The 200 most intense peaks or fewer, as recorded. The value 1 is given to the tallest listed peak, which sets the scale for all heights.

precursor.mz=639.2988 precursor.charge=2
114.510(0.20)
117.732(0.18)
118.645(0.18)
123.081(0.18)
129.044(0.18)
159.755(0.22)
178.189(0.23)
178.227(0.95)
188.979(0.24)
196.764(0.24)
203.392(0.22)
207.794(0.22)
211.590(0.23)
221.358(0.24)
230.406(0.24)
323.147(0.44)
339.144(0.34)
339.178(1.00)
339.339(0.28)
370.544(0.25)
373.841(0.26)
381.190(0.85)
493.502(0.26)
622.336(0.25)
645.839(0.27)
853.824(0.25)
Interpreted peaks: b3 381.190
Leading candidate: KDHYDATYHK, low
Observed mass: 1276.583 Da

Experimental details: Digestion protease: trypsin. What were the spectra measured on? Orbitrap Fusion Lumos.